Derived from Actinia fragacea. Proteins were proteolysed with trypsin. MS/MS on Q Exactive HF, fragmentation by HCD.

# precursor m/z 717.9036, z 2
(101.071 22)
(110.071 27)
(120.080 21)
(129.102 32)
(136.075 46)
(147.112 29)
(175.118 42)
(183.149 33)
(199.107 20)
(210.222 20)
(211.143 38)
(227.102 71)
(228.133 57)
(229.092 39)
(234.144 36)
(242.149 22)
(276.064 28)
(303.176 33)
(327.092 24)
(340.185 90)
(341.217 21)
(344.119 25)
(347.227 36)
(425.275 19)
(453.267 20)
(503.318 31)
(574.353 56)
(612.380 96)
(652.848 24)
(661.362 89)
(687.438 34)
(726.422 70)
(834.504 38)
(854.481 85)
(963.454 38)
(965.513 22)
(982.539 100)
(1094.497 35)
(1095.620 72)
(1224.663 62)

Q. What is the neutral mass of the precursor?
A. Computed: 1433.793 Da. Method: (m/z − 1.00728) × 2.

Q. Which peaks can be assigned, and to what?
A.
mz,ion
982.54,y8
612.38,y5
340.19,b3
661.36,y11^2
854.48,y7
1095.62,y9
227.10,internal PE
726.42,y6
1224.66,y10
228.13,internal VQ
175.12,y1
211.14,b2
183.15,a2
303.18,y2
652.85,y11-NH3^2
242.15,internal LQ
965.51,y8-NH3
101.07,Imm-Q
341.22,internal LVQ
453.27,b4
199.11,internal PE-CO
425.28,a4

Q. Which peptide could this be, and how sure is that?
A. LPELQQNPLVQR
ID confidence: 0.99

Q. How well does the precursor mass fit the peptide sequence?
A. The mass error is -4.5 ppm, as the calculated m/z is 717.9068.

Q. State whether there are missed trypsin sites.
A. It has none.

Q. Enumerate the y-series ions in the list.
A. y1, y2, y5, y6, y7, y8, y9, y10 and y11.